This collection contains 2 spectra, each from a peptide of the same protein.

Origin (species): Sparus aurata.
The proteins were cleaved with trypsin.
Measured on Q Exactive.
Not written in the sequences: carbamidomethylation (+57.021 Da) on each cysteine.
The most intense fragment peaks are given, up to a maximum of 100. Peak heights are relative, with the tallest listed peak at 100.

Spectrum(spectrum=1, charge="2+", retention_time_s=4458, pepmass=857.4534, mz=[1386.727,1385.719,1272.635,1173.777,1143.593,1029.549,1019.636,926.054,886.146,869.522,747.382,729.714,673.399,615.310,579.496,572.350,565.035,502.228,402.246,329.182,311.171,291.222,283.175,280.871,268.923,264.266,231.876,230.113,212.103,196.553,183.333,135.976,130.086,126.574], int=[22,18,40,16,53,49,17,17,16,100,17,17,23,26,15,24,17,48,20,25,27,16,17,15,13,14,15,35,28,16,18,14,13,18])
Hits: {"GATVIENCPVTGIQVR": "99%"}
Identified fragments: 402.246 = y3; 572.350 = y5; 673.399 = y6; 869.522 = y8; 1029.549 = y9; 1143.593 = y10; 1272.635 = y11; 1385.719 = y12; 230.113 = b3; 329.182 = b4; 212.103 = b3-H2O; 311.171 = b4-H2O; 1386.727 = y12 13C

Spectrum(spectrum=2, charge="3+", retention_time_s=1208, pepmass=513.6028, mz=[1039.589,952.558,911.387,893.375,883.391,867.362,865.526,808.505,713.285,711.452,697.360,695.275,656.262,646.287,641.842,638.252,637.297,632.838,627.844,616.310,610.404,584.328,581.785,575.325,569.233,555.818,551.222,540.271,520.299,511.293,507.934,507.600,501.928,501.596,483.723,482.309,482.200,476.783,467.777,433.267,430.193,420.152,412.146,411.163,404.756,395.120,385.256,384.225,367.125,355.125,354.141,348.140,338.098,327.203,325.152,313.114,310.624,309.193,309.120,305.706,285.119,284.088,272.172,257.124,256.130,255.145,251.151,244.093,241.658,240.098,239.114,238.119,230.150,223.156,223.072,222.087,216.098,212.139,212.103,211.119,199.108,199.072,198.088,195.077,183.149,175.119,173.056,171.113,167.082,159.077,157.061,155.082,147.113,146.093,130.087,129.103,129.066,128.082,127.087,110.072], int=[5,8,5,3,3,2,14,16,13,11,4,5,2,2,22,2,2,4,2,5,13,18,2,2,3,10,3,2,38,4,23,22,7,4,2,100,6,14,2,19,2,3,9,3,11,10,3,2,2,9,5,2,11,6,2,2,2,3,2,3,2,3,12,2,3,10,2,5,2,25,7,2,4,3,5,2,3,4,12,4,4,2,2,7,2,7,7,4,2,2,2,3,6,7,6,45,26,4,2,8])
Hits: {"QQDGASSGPTKPLPR": "99%"}
Identified fragments: 175.119 = y1; 272.172 = y2; 385.256 = y3; 482.309 = y4; 241.658 = y4++; 610.404 = y5; 305.706 = y5++; 711.452 = y6; 808.505 = y7; 404.756 = y7++; 865.526 = y8; 433.267 = y8++; 952.558 = y9; 476.783 = y9++; 1039.589 = y10; 520.299 = y10++; 555.818 = y11++; 584.328 = y12++; 641.842 = y13++; 257.124 = b2; 255.145 = y2-NH3; 467.777 = y9-H2O++; 511.293 = y10-H2O++; 575.325 = y12-H2O++; 632.838 = y13-H2O++; 697.360 = y14-NH3++; 239.114 = b2-H2O; 240.098 = b2-NH3; 354.141 = b3-H2O; 355.125 = b3-NH3; 411.163 = b4-H2O; 412.146 = b4-NH3; 482.200 = b5-H2O; 569.233 = b6-H2O; 656.262 = b7-H2O; 713.285 = b8-H2O; 911.387 = b10-H2O; 507.600 = parent-H2O+++; 127.087 = internal GP-CO; 129.066 = internal GA; 155.082 = internal GP; 159.077 = internal AS; 171.113 = internal PT-CO; 173.056 = internal DG; 198.088 = internal GAS-H2O; 199.108 = internal PT; 212.139 = internal TK-H2O; 216.098 = internal GAS; 230.150 = internal TK; 238.119 = internal GPT-H2O; 244.093 = internal QD; 256.130 = internal GPT; 309.193 = internal PTK-H2O; 327.203 = internal PTK; 384.225 = internal GPTK; 507.934 = parent-H2O+++ 13C

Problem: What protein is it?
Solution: Sarcosine dehydrogenase, mitochondrial (SARDH, A0A671WXX2).

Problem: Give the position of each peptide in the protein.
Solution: QQDGASSGPTKPLPR (48-62), GATVIENCPVTGIQVR (225-240).

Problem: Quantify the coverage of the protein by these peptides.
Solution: covered=31; length=936 residues; coverage=3%